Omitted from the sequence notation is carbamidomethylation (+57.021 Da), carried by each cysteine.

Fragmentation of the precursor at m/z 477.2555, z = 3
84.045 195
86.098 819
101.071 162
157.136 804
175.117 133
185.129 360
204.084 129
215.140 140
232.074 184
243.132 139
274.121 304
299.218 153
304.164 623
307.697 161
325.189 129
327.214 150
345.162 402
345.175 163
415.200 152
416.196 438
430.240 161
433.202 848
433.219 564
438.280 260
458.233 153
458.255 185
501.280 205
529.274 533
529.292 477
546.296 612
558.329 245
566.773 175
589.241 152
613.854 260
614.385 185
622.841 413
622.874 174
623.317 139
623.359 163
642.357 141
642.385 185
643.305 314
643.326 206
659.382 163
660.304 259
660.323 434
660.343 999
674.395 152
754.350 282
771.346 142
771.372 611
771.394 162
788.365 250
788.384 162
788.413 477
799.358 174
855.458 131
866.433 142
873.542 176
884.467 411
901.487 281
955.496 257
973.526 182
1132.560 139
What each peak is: 175.117 y1, 304.164 y2, 433.202 y3, 546.296 y4, 660.323 y5, 788.384 y6, 901.487 y7, 1132.560 y9, 566.773 y9++, 623.317 y10++, 185.129 b2, 529.274 b5, 642.357 b6, 884.467 b8, 415.200 y3-H2O, 643.305 y5-NH3, 771.372 y6-NH3, 955.496 y8-NH3, 157.136 a2, 215.140 internal LE-CO, 232.074 internal CA, 243.132 internal LE, 274.121 internal LC, 84.045 E-H2O immonium, 86.098 L/I immonium, 101.071 Q immonium
Proposed peptide: AILCAIQNLEER
ID confidence: confident, 99%
Chemical formula: C60H104N18O20S
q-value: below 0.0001
Protein: Midasin (MDN1, Q9NU22)
Protein's organism: Homo sapiens

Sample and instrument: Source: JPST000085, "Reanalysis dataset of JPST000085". Organism of origin: Homo sapiens. Deep single-shot proteome profiling of a human induced pluripotent stem cell line using a two-meter monolithic silica C18 capillary column without prefractionation. There are no experimental groups; runs appear to be repeated analyses of three samples. The sample: strain: 585A1 induced pluripotent stem cell line; material: cells. The protein sample was treated with trypsin for digestion. Acquired on TripleTOF 5600.